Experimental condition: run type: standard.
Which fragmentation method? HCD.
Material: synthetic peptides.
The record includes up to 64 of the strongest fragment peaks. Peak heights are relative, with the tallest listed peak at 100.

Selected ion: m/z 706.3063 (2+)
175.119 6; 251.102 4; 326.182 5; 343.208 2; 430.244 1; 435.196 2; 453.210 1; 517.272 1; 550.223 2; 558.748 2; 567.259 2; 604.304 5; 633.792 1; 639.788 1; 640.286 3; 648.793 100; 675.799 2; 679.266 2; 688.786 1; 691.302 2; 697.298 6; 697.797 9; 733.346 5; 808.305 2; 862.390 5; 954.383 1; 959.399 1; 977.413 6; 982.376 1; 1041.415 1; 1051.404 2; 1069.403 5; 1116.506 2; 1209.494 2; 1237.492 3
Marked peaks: 175.119 -> y1 | 343.208 -> y3 | 430.244 -> y4 | 517.272 -> y5 | 604.304 -> y6 | 733.346 -> y7 | 862.390 -> y8 | 977.413 -> y9 | 567.259 -> y10(2+) | 648.793 -> y11(2+) | 435.196 -> b3 | 550.223 -> b4 | 679.266 -> b5 | 808.305 -> b6 | 982.376 -> b8 | 1069.403 -> b9 | 1237.492 -> b11 | 326.182 -> y3-17 | 959.399 -> y9-18 | 558.748 -> y10-17(2+) | 639.788 -> y11-18(2+) | 640.286 -> y11-17(2+) | 1051.404 -> b9-18 | 251.102 -> a2 | 954.383 -> a8 | 1041.415 -> a9 | 1209.494 -> a11 | 697.298 -> parent-18(2+) | 697.797 -> parent-17(2+)
Best hit: DYRDEESSSPAR (confidence 99%)
Error: -2.2 ppm
Share of listed intensity explained: 95%
Backbone bonds with an ion: 10 of 11
Neutral mass: 1410.598 Da
Order not fixed by the main ion series: P10-A11